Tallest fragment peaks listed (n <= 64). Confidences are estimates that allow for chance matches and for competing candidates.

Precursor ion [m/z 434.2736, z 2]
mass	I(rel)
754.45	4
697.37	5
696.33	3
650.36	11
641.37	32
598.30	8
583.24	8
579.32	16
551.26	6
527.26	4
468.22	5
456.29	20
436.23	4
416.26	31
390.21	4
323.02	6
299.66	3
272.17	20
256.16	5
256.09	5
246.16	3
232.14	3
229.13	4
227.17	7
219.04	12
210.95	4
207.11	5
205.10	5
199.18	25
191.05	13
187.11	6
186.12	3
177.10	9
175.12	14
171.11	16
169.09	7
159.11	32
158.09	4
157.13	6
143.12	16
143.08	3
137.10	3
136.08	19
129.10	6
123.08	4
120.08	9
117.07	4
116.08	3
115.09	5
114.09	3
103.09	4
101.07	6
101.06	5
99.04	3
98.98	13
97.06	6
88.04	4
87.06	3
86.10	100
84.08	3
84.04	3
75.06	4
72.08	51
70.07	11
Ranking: {"LLGQPLAR": "98%"}
PTMs: none; Monoisotopic mass: 866.5338 Da; Intensity explained: 35%; Protein match: Diphthine--ammonia ligase (CHLRE_03g144767v5, A8J349); Protein positions: 266-273; Protein's organism: Chlamydomonas reinhardtii; Observed mass: 866.533 Da; Residues whose order the peaks leave open: G3-Q4, P5-L6
Fragment ions: 70.07 Imm-P, 84.04 Imm-Q-NH3, 86.10 Imm-L/I, 101.07 Imm-Q, 158.09 y1-NH3+, 175.12 y1+, 199.18 a2+, 227.17 b2+, 229.13 y2-NH3+, 246.16 y2+, 456.29 y4+, 641.37 y6+, 754.45 y7+
Probable co-eluting peptide: SVAALYVAHSAGR/3 at m/z 434.57, with 187.11 b2+, 232.14 y2+, 390.21 y4+, 527.26 y5+, 598.30 y6+, 697.37 y7+

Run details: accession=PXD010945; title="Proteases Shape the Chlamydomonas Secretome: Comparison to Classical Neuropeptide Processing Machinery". The analysed material came from Chlamydomonas reinhardtii. Sample conditions: material: soluble secretome of mating gametes; extract: SDS-PAGE gel slice, tryptic digest. Protein cleavage by trypsin. MS used: Orbitrap Fusion.